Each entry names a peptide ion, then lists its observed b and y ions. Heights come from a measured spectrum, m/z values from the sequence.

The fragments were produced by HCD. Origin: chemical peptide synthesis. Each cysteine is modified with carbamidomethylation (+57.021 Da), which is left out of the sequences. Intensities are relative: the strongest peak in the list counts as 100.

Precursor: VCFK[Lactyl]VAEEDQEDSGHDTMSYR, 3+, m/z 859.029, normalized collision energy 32
	175.119; 39 "y1"
	329.155; 3 "y5^2"
	338.182; 12 "y2"
	425.214; 44 "y3"
	453.723; 44 "b7^2"
	455.198; 7 "y7^2"
	483.709; 10 "y8^2"
	518.244; 4 "b8^2"
	527.225; 15 "y9^2"
	556.255; 13 "y4"
	649.259; 9 "y11^2"
	657.302; 42 "y5"
	706.359; 12 "b5"
	713.289; 24 "y12^2"
	770.802; 30 "y13^2"
	772.329; 44 "y6"
	833.849; 2 "b14^2"
	835.323; 18 "y14^2"
	899.845; 14 "y15^2"
	909.388; 13 "y7"
	935.363; 100 "y16^2"
	966.410; 33 "y8"
	984.897; 60 "y17^2"
	1053.442; 41 "y9"
	1084.955; 8 "y18^2"
	1158.490; 8 "y19^2"
	1168.469; 35 "y10"
	1200.983; 2 "b20^2"
	1238.505; 6 "y20^2"
	1425.570; 12 "y12"
	1540.597; 3 "y13"
	1669.640; 5 "y14"
	1798.682; 5 "y15"
	1869.719; 1 "y16"
	1968.788; 3 "y17"

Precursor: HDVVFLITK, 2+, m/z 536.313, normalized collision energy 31
	147.113; 63 "y1"
	226.119; 20 "b4^2"
	248.160; 100 "y2"
	253.093; 93 "b2"
	299.653; 1 "b5^2"
	311.202; 1 "y5^2"
	352.162; 29 "b3"
	356.195; 3 "b6^2"
	361.245; 23 "y3"
	412.737; 2 "b7^2"
	451.230; 29 "b4"
	463.261; 7 "b8^2"
	474.329; 8 "y4"
	598.298; 53 "b5"
	621.397; 10 "y5"
	711.382; 80 "b6"
	720.465; 14 "y6"
	819.534; 27 "y7"
	824.466; 26 "b7"
	925.514; 8 "b8"
	934.561; 39 "y8"

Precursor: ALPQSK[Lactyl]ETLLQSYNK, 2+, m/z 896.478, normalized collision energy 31
	147.113; 16 "y1"
	185.128; 19 "b2"
	261.156; 33 "y2"
	282.181; 3 "b3"
	424.219; 14 "y3"
	433.243; 3 "y7^2"
	497.272; 2 "b5"
	511.251; 40 "y4"
	577.327; 6 "b10^2"
	639.310; 24 "y5"
	684.872; 4 "b12^2"
	697.388; 1 "b6"
	752.394; 19 "y6"
	755.891; 7 "y12^2"
	766.404; 5 "b13^2"
	804.417; 100 "y13^2"
	860.959; 5 "y14^2"
	865.478; 7 "y7"
	927.478; 1 "b8"
	966.525; 19 "y8"
	1095.568; 17 "y9"
	1295.684; 8 "y10"
	1382.716; 30 "y11"
	1510.775; 6 "y12"
	1607.828; 11 "y13"

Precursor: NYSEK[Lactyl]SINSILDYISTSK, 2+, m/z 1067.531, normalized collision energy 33
	147.113; 19 "y1"
	234.145; 29 "y2"
	278.114; 82 "b2"
	335.193; 24 "y3"
	365.146; 21 "b3"
	422.225; 100 "y4"
	494.188; 8 "b4"
	535.309; 43 "y5"
	661.335; 15 "b11^2"
	694.304; 10 "b5"
	698.372; 59 "y6"
	781.336; 6 "b6"
	813.399; 45 "y7"
	894.420; 3 "b7"
	926.483; 55 "y8"
	1008.463; 3 "b8"
	1039.567; 21 "y9"
	1126.599; 36 "y10"
	1240.642; 65 "y11"
	1353.726; 21 "y12"
	1440.758; 56 "y13"
	1640.874; 16 "y14"
	1769.917; 3 "y15"
	1856.949; 5 "y16"

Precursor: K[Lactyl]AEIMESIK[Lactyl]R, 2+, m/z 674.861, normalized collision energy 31
	175.119; 32 "y1"
	272.160; 81 "b2"
	375.235; 13 "y2"
	401.203; 100 "b3"
	418.221; 2 "y6^2"
	487.747; 1 "b8^2"
	488.319; 8 "y3"
	514.287; 13 "b4"
	539.284; 1 "y8^2"
	575.351; 28 "y4"
	645.328; 2 "b5"
	704.394; 42 "y5"
	774.370; 3 "b6"
	835.434; 90 "y6"
	861.402; 1 "b7"
	948.518; 48 "y7"
	974.486; 1 "b8"
	1077.561; 80 "y8"
	1148.598; 33 "y9"
	1174.602; 1 "b9"

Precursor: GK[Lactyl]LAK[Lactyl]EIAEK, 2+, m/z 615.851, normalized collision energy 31
	147.113; 30 "y1"
	258.145; 100 "b2"
	276.155; 9 "y2"
	347.193; 24 "y3"
	371.229; 22 "b3"
	386.216; 1 "b6^2"
	430.740; 3 "y7^2"
	442.266; 6 "b4"
	460.277; 9 "y4"
	487.282; 6 "y8^2"
	587.340; 4 "y9^2"
	589.319; 15 "y5"
	642.382; 1 "b5"
	789.435; 23 "y6"
	860.472; 59 "y7"
	884.509; 1 "b7"
	955.546; 1 "b8"
	973.556; 51 "y8"

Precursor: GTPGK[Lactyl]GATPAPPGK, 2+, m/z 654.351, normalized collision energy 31
	147.113; 22 "y1"
	159.076; 28 "b2"
	204.134; 3 "y2"
	256.129; 2 "b3"
	301.187; 28 "y3"
	313.151; 3 "b4"
	321.166; 2 "b7^2"
	334.192; 1 "y7^2"
	398.240; 100 "y4"
	469.277; 1 "y5"
	498.280; 7 "y10^2"
	513.267; 3 "b5"
	566.330; 34 "y6"
	575.317; 97 "y12^2"
	667.377; 14 "y7"
	738.414; 8 "y8"
	742.373; 2 "b8"
	795.436; 34 "y9"
	910.463; 2 "b10"
	995.552; 3 "y10"
	1052.573; 10 "y11"
	1149.626; 4 "y12"
	1161.590; 3 "b13"

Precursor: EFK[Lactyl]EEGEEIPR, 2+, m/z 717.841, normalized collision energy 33
	175.119; 13 "y1"
	272.172; 54 "y2"
	277.118; 3 "b2"
	385.256; 18 "y3"
	477.234; 18 "b3"
	514.298; 15 "y4"
	579.786; 4 "y9^2"
	606.277; 2 "b4"
	643.341; 7 "y5"
	700.362; 62 "y6"
	829.405; 72 "y7"
	921.384; 1 "b7"
	958.448; 100 "y8"
	1158.564; 35 "y9"

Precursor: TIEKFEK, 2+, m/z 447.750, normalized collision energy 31
	147.113; 24 "y1"
	215.139; 33 "b2"
	276.155; 8 "y2"
	310.176; 1 "b5^2"
	340.684; 2 "y5^2"
	344.182; 3 "b3"
	374.697; 1 "b6^2"
	397.226; 22 "y6^2"
	423.224; 19 "y3"
	472.277; 3 "b4"
	551.319; 19 "y4"
	619.345; 4 "b5"
	680.361; 100 "y5"
	748.388; 4 "b6"
	793.445; 8 "y6"

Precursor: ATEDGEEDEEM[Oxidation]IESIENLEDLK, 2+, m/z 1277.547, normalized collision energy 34
	147.113; 72 "y1"
	173.092; 23 "b2"
	260.197; 79 "y2"
	375.224; 57 "y3"
	417.162; 18 "b4"
	504.266; 63 "y4"
	617.350; 42 "y5"
	731.393; 46 "y6"
	860.436; 92 "y7"
	973.520; 30 "y8"
	976.338; 13 "b9"
	1060.552; 100 "y9"
	1189.595; 61 "y10"
	1302.679; 38 "y11"